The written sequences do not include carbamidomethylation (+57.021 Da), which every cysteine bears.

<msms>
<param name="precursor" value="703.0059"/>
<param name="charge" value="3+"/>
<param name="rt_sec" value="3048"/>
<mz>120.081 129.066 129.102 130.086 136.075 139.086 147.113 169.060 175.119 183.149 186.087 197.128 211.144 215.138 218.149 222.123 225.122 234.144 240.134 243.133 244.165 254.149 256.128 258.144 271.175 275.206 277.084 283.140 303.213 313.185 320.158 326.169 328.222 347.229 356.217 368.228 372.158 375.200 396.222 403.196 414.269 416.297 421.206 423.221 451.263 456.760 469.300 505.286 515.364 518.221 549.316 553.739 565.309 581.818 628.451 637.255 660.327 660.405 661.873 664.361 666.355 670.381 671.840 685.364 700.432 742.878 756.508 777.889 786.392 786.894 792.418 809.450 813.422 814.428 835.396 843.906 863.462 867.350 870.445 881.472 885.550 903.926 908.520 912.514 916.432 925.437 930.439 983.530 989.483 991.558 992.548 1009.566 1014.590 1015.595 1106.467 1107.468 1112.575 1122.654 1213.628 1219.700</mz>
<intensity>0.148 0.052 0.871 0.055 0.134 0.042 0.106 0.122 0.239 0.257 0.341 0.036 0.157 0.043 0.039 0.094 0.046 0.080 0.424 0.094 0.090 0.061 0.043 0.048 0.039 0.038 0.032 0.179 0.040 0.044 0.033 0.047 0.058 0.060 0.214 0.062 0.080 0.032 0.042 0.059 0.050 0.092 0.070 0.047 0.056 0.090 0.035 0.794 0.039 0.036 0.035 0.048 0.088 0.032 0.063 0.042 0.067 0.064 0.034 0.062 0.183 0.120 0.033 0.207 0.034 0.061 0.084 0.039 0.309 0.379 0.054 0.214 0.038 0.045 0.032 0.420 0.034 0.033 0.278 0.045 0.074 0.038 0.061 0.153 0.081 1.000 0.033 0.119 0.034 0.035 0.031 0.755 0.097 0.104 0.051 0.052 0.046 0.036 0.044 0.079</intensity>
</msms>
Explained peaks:
| m/z | ion |
|---|---|
| 175.12 | y1 +R |
| 451.26 | y3 +YI |
| 565.31 | y4 +N |
| 666.36 | y5 +T |
| 813.42 | y6 +F |
| 870.45 | y7 +G |
| 983.53 | y8 +L |
| 1112.58 | y9 +E |
| 1213.63 | y10 +T |
| 685.36 | y11++ +R |
| 742.88 | y12++ +D |
| 786.39 | y13++ +S |
| 843.91 | y14++ +D |
| 925.44 | y15++ +Y |
| 989.48 | y16++ +K |
| 258.14 | b2 +EK |
| 421.21 | b3 +Y |
| 271.18 | y2-NH3 |
| 835.40 | y14-NH3++ |
| 916.43 | y15-H2O++ |
| 240.13 | b2-H2O |
| 403.20 | b3-H2O |
| 518.22 | b4-H2O |
| 1106.47 | b9-H2O |
| 553.74 | b9-H2O++ |
| 120.08 | imm F |
| 136.08 | imm Y |
| 786.89 | y13++ isotope |
| 1107.47 | b9-H2O isotope |
Suggested sequence: EKYDSDRTELGFTNYIR (99%)
Molecular formula: C92H139N25O32 | Precursor error: -2.8 ppm | Protein match: Protein disulfide-isomerase A5 (PDIA5, Q14554) | Position in protein: 486-502 | Observed mass: 2105.996 Da | Order not shown by the fragments: Y15-I16

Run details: Source species: Homo sapiens. Fragmentation: HCD.